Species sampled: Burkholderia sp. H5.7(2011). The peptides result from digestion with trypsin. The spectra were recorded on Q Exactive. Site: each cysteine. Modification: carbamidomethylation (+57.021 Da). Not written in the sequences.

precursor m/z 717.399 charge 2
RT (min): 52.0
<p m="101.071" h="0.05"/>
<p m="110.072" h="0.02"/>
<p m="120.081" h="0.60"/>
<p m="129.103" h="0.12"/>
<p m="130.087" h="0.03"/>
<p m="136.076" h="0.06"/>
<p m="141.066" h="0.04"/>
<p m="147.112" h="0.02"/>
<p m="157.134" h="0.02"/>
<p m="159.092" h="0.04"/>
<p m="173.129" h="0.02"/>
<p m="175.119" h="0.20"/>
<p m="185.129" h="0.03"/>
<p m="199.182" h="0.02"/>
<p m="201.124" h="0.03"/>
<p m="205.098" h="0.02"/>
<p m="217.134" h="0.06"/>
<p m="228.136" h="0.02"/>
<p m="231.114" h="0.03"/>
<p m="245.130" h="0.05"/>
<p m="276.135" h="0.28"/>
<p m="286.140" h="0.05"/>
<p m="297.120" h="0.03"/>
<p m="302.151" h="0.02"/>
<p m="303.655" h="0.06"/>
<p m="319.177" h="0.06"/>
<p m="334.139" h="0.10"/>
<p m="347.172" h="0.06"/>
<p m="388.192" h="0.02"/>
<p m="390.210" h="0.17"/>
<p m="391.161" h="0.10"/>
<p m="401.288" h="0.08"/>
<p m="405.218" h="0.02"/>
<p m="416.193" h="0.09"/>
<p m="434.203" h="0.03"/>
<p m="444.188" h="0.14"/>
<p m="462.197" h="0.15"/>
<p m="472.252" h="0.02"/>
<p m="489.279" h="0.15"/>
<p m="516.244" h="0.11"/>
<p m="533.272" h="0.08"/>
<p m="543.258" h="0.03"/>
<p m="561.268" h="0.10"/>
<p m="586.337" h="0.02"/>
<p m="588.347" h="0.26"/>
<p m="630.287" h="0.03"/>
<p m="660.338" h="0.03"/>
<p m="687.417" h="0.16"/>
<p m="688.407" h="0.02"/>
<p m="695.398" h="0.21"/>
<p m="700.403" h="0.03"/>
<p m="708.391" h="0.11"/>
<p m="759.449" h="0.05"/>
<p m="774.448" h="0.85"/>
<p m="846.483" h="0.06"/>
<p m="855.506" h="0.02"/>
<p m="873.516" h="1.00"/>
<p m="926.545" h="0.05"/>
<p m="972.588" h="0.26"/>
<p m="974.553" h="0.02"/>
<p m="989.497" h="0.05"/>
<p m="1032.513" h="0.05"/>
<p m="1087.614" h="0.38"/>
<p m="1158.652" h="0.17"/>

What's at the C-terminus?
Arginine (R).

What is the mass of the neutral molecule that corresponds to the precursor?
It comes to 1432.783 Da, via (m/z − 1.00728) × 2.

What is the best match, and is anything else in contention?
AGFADVVSVVVGSAR
Estimated probability: 90%

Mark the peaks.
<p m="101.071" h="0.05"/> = a(2)+
<p m="110.072" h="0.02"/> = unassigned
<p m="120.081" h="0.60"/> = imm(F)
<p m="129.103" h="0.12"/> = unassigned
<p m="130.087" h="0.03"/> = unassigned
<p m="136.076" h="0.06"/> = unassigned
<p m="141.066" h="0.04"/> = unassigned
<p m="147.112" h="0.02"/> = unassigned
<p m="157.134" h="0.02"/> = unassigned
<p m="159.092" h="0.04"/> = unassigned
<p m="173.129" h="0.02"/> = unassigned
<p m="175.119" h="0.20"/> = y(1)+
<p m="185.129" h="0.03"/> = unassigned
<p m="199.182" h="0.02"/> = unassigned
<p m="201.124" h="0.03"/> = unassigned
<p m="205.098" h="0.02"/> = internal-GF
<p m="217.134" h="0.06"/> = unassigned
<p m="228.136" h="0.02"/> = unassigned
<p m="231.114" h="0.03"/> = unassigned
<p m="245.130" h="0.05"/> = unassigned
<p m="276.135" h="0.28"/> = b(3)+
<p m="286.140" h="0.05"/> = internal-ADV
<p m="297.120" h="0.03"/> = unassigned
<p m="302.151" h="0.02"/> = unassigned
<p m="303.655" h="0.06"/> = unassigned
<p m="319.177" h="0.06"/> = a(4)+
<p m="334.139" h="0.10"/> = internal-FAD
<p m="347.172" h="0.06"/> = b(4)+
<p m="388.192" h="0.02"/> = unassigned
<p m="390.210" h="0.17"/> = y(4)+
<p m="391.161" h="0.10"/> = internal-GFAD
<p m="401.288" h="0.08"/> = unassigned
<p m="405.218" h="0.02"/> = unassigned
<p m="416.193" h="0.09"/> = unassigned
<p m="434.203" h="0.03"/> = a(5)+
<p m="444.188" h="0.14"/> = b(5)-H2O+
<p m="462.197" h="0.15"/> = b(5)+
<p m="472.252" h="0.02"/> = y(5)-NH3+
<p m="489.279" h="0.15"/> = y(5)+
<p m="516.244" h="0.11"/> = unassigned
<p m="533.272" h="0.08"/> = a(6)+
<p m="543.258" h="0.03"/> = b(6)-H2O+
<p m="561.268" h="0.10"/> = b(6)+
<p m="586.337" h="0.02"/> = unassigned
<p m="588.347" h="0.26"/> = y(6)+
<p m="630.287" h="0.03"/> = unassigned
<p m="660.338" h="0.03"/> = b(7)+
<p m="687.417" h="0.16"/> = y(7)+
<p m="688.407" h="0.02"/> = unassigned
<p m="695.398" h="0.21"/> = unassigned
<p m="700.403" h="0.03"/> = unassigned
<p m="708.391" h="0.11"/> = parent-H2O++
<p m="759.449" h="0.05"/> = unassigned
<p m="774.448" h="0.85"/> = y(8)+
<p m="846.483" h="0.06"/> = unassigned
<p m="855.506" h="0.02"/> = y(9)-H2O+
<p m="873.516" h="1.00"/> = y(9)+
<p m="926.545" h="0.05"/> = unassigned
<p m="972.588" h="0.26"/> = y(10)+
<p m="974.553" h="0.02"/> = unassigned
<p m="989.497" h="0.05"/> = unassigned
<p m="1032.513" h="0.05"/> = unassigned
<p m="1087.614" h="0.38"/> = y(11)+
<p m="1158.652" h="0.17"/> = y(12)+

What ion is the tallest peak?
At m/z 873.516: y(9)+, corresponding to the last 9 residues (VSVVVGSAR), charge 1+.